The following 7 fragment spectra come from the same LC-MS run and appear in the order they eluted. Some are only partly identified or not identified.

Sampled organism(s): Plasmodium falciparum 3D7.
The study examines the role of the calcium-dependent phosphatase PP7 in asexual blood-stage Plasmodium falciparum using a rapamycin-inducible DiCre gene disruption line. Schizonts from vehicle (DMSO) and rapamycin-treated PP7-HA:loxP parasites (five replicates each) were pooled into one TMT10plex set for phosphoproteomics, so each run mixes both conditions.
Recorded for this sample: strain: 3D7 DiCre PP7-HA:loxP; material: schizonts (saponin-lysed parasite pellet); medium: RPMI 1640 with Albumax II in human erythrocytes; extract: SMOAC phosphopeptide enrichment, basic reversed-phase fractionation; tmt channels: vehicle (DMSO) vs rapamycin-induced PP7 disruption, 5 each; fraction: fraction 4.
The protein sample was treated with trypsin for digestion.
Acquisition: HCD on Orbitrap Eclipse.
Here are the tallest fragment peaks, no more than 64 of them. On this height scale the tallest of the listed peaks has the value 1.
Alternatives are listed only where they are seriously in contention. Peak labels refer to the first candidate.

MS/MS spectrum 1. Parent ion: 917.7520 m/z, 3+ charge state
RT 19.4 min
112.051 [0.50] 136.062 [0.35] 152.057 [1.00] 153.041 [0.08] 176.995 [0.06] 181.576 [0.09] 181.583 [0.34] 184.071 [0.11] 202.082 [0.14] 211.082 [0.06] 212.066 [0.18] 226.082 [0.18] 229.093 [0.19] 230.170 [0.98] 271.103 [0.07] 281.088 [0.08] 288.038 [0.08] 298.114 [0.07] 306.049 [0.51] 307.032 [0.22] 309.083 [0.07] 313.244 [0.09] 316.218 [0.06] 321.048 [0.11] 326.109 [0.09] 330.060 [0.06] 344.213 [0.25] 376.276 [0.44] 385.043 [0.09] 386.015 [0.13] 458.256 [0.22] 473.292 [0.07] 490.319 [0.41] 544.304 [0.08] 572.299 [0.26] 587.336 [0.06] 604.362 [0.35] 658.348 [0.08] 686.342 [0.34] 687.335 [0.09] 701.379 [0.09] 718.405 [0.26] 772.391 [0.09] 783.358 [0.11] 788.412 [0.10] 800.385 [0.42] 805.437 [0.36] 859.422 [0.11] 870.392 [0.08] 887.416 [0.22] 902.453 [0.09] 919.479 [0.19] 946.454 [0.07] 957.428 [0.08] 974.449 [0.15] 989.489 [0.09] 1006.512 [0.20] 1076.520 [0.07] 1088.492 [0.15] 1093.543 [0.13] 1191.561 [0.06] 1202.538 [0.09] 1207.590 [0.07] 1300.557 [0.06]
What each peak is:
184.07,int NS-H2O
202.08,int NS
229.09,int NN
230.17,whole tag
316.22,a1
344.21,b1
376.28,y1
458.26,b2
473.29,y2-NH3
490.32,y2
544.30,a3
572.30,b3
587.34,y3-NH3
604.36,y3
658.35,a4
686.34,b4
701.38,y4-NH3
718.41,y4
772.39,a5
783.36,b5-NH3
788.41,y5-NH3
800.39,b5
805.44,y5
859.42,a6
870.39,b6-NH3
887.42,b6
902.45,y6-NH3
919.48,y6
946.45,a7
957.43,b7-NH3
974.45,b7
989.49,y7-NH3
1006.51,y7
1076.52,y8-NH3
1088.49,b8
1093.54,y8
1202.54,b9
1207.59,y9
Likeliest peptide: (+229.16)-NNNNNSSNNNNNNSSNSNNNK(+229.16)
Match confidence: 0.99
Calculated mass: 2750.2354 Da
Precursor error: -0.5 ppm
Intensity explained: 61%
Observed mass: 2750.234 Da

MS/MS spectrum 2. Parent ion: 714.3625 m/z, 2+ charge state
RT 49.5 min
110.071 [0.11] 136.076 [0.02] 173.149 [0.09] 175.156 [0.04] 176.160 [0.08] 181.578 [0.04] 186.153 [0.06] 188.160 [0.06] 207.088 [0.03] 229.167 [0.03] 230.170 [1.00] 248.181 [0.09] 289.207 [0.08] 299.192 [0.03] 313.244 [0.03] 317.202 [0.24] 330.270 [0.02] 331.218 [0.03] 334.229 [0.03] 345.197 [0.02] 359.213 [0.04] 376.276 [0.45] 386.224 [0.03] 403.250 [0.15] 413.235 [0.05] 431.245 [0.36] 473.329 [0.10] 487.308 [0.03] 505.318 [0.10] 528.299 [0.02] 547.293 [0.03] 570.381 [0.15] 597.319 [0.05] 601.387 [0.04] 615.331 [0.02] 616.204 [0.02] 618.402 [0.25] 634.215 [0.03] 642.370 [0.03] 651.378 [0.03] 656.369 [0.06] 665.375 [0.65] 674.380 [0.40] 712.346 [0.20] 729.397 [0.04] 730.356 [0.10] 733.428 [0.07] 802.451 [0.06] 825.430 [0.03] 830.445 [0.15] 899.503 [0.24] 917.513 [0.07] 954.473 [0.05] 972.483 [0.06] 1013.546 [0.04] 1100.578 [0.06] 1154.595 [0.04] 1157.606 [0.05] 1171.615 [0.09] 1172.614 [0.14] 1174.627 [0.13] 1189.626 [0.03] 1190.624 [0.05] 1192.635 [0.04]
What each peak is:
230.17,whole tag
289.21,a1
317.20,b1
376.28,y1
403.25,a2
413.24,b2-H2O
431.25,b2
487.31,y2-H2O
505.32,y2
528.30,b3
597.32,b4-H3PO4
618.40,y3
665.38,prec-H3PO4^2
712.35,b5-H3PO4
733.43,y4
802.45,y5-H3PO4
825.43,b6-H3PO4
899.50,y6-H3PO4
954.47,b7-H3PO4
1013.55,y7-H3PO4
Likeliest peptide: (+229.16)-SNPS(+79.97)DLEK(+229.16)
Match confidence: 0.99
Calculated mass: 1426.7111 Da
Precursor error: -0.4 ppm
Intensity explained: 59%
Observed mass: 1426.710 Da

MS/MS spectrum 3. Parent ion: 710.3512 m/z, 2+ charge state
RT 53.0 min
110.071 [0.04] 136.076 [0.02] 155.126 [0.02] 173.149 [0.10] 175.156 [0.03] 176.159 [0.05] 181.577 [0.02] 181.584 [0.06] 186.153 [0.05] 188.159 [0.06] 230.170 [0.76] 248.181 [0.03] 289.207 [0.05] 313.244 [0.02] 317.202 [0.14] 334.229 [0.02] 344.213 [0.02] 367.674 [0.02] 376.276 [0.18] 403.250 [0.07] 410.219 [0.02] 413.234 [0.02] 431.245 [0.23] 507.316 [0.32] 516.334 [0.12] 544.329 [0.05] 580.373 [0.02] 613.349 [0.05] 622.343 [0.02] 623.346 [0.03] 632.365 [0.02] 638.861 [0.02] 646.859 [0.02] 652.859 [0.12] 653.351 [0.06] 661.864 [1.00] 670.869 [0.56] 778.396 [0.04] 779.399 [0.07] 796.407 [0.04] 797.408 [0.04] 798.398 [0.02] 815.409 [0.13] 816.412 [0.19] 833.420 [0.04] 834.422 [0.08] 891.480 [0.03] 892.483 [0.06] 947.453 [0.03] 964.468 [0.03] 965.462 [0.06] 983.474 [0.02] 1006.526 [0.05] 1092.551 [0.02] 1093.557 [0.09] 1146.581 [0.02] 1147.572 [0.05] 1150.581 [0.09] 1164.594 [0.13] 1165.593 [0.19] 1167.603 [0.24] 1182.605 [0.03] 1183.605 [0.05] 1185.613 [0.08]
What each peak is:
230.17,whole tag
289.21,a1
317.20,b1
376.28,y1
403.25,a2
413.23,b2-H2O
431.25,b2
507.32,y2
516.33,a3
544.33,b3
613.35,b4-H3PO4
622.34,y3
778.40,y5-H3PO4
815.41,b6-H3PO4
891.48,y6-H3PO4
Likeliest peptide: (+229.16)-SNIS(+79.97)SDMK(+229.16)
Match confidence: 0.55
Alternatives: (+229.16)-SNISS(+79.97)DMK(+229.16) (confidence 0.40)
Observed mass: 1418.688 Da

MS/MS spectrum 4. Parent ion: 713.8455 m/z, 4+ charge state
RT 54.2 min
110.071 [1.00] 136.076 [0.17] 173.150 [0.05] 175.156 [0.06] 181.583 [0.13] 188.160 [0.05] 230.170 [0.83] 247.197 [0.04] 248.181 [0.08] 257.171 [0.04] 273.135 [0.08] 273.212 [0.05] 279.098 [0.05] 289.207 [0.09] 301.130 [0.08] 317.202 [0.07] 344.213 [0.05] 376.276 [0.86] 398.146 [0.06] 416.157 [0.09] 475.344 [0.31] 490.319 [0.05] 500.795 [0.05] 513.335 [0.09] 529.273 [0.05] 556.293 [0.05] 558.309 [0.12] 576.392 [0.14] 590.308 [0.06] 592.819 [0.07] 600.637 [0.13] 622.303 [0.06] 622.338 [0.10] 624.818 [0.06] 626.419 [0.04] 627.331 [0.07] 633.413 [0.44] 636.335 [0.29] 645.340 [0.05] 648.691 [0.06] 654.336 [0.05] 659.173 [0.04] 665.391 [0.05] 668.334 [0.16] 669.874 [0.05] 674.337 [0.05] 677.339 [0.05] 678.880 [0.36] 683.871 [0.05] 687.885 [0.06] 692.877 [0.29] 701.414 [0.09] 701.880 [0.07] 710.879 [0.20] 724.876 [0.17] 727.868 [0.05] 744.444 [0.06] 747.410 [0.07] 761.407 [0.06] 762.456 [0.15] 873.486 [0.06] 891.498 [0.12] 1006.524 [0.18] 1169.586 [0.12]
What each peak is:
110.07,Imm-H
136.08,Imm-Y
230.17,whole tag
273.14,int HY-CO
279.10,int YD
289.21,a1
301.13,int HY
317.20,b1
376.28,y1
416.16,int HYD
475.34,y2
576.39,y3
590.31,b6^2
624.82,b7-H3PO4^2
633.41,y4
668.33,b8-H3PO4^2
724.88,b9-H3PO4^2
744.44,y5-H2O
762.46,y5
873.49,y6-H2O
891.50,y6
1006.52,y7
1169.59,y8
Likeliest peptide: (+229.16)-SM(+15.99)NEK(+229.16)DS(+79.97)SIHYDEEGTVK(+229.16)
Match confidence: 0.80
Alternatives: (+229.16)-SM(+15.99)NEK(+229.16)DSS(+79.97)IHYDEEGTVK(+229.16) (confidence 0.15)
Observed mass: 2851.353 Da

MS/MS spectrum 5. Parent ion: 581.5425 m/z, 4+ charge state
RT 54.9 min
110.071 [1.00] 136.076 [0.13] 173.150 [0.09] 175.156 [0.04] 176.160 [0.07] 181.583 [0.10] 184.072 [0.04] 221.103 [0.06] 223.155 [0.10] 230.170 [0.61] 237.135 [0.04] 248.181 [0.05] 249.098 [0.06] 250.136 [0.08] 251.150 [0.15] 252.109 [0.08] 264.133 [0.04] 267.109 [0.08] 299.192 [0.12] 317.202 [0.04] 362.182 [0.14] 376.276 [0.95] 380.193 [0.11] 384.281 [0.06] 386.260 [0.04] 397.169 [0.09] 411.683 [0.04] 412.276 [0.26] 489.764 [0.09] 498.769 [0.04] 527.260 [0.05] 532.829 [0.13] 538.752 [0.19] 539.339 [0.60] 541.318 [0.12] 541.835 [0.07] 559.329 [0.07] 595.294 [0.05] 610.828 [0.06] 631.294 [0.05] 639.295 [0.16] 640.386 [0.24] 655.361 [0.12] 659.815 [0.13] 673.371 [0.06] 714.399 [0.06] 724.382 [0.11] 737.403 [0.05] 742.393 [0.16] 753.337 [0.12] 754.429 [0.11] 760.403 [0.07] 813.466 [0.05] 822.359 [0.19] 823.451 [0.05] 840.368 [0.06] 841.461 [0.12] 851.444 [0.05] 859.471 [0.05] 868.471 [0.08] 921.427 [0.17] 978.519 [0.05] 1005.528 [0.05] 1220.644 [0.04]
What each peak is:
110.07,Imm-H
136.08,Imm-Y
223.16,int HL-CO
230.17,whole tag
237.14,int VH
249.10,int EH-H2O
251.15,int HL
252.11,int HN
267.11,int EH
362.18,int HLE-H2O
376.28,y1
380.19,int HLE
397.17,b1
412.28,b2-H3PO4
489.76,b7-H3PO4^2
538.75,b7^2
539.34,y2
541.32,b3-H3PO4
595.29,b8^2
610.83,b9-H3PO4^2
639.30,b3
640.39,y3
655.36,b4-H3PO4
659.82,b9^2
737.40,y4-NH3
742.39,y10^2
753.34,b4
754.43,y4
822.36,b5-H2O
840.37,b5
841.46,b6-H3PO4
851.44,y5-NH3
868.47,y5
921.43,b6-H2O
978.52,b7-H3PO4
1005.53,y6
1220.64,b9-H3PO4
Likeliest peptide: (+229.16)-S(+79.97)IENSVHLEHNNTYK(+229.16)
Match confidence: 0.99
Calculated mass: 2322.1411 Da
Precursor error: -0.1 ppm
Intensity explained: 80%
Observed mass: 2322.141 Da

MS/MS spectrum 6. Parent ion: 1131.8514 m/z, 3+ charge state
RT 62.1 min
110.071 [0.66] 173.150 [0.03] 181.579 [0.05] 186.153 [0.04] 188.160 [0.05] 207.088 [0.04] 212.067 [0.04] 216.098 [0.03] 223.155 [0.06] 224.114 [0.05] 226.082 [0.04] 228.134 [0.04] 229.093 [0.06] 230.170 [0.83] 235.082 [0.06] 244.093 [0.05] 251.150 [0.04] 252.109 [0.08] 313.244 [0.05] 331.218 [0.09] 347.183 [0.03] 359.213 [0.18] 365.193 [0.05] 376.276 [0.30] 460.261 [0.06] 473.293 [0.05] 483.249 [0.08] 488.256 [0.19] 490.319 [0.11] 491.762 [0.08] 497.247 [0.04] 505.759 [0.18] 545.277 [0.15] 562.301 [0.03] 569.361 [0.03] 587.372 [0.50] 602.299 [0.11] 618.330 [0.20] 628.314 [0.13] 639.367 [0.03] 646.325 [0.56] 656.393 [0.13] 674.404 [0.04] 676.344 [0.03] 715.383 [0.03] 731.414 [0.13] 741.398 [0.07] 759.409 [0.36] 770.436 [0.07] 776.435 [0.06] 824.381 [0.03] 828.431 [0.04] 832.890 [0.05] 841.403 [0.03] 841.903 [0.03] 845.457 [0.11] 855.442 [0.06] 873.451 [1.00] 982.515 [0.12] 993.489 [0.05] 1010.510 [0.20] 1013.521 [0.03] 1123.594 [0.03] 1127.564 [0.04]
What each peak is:
110.07,Imm-H
216.10,int NT
223.16,int HI-CO
224.11,int NH-CO
226.08,int EN-H2O
228.13,int IN
229.09,int NN
230.17,whole tag
244.09,int EN
251.15,int HI
252.11,int NH
331.22,a1
359.21,b1
365.19,int INH
376.28,y1
460.26,a2
473.29,y2-NH3
488.26,b2
490.32,y2
497.25,b7-NH3^2
505.76,b7^2
545.28,b3
562.30,b8^2
569.36,y3-H2O
587.37,y3
618.33,a4
628.31,b4-H2O
646.33,b4
656.39,y4-H3PO4
676.34,b10^2
731.41,a5
741.40,b5-H2O
759.41,b5
770.44,y5-H3PO4
832.89,b13-NH3^2
841.40,b13^2
841.90,b13^2+i
845.46,a6
855.44,b6-H2O
873.45,b6
982.52,a7
993.49,b7-NH3
1010.51,b7
1013.52,y7-H3PO4
1123.59,b8
1127.56,y8-H3PO4
Likeliest peptide: (+229.16)-EEGTINHINNNTDMENINENNS(+79.97)PNK(+229.16)
Match confidence: 0.99
Calculated mass: 3392.5346 Da
Precursor error: -0.7 ppm
Intensity explained: 89%
Observed mass: 3392.532 Da

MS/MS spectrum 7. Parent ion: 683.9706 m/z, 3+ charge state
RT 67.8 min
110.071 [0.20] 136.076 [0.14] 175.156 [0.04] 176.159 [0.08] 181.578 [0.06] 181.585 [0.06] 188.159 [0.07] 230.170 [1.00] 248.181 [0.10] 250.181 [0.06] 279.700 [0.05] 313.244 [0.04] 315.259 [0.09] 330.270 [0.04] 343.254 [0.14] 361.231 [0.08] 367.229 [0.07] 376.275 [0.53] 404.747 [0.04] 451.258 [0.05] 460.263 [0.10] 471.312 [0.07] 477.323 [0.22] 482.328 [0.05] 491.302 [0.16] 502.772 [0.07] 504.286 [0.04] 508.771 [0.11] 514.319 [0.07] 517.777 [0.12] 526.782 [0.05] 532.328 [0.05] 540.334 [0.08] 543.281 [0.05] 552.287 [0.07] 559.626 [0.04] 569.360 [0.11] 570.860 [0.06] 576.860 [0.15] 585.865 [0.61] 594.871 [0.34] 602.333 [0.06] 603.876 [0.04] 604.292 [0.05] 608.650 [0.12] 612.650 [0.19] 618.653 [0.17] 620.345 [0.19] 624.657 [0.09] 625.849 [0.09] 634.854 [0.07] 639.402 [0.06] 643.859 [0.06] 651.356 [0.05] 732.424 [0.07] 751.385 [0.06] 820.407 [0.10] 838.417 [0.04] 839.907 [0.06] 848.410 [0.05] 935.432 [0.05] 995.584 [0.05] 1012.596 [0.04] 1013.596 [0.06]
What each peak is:
136.08,Imm-Y
230.17,whole tag
250.18,b2^2
315.26,a1
343.25,b1
376.28,y1
460.26,b6-H3PO4^2
482.33,b2-NH3
491.30,y2
517.78,b7-H3PO4^2
569.36,b3-NH3
602.33,y3-H2O
620.35,y3
732.42,b4-NH3
751.39,y4
820.41,y5-H3PO4
935.43,y6-H3PO4
Likeliest peptide: (+229.16)-LRSYST(+79.97)DS(+79.97)MEDK(+229.16)
Match confidence: 0.55
Alternatives: (+229.16)-LRSYS(+79.97)TDS(+79.97)MEDK(+229.16) (confidence 0.40)
Observed mass: 2048.890 Da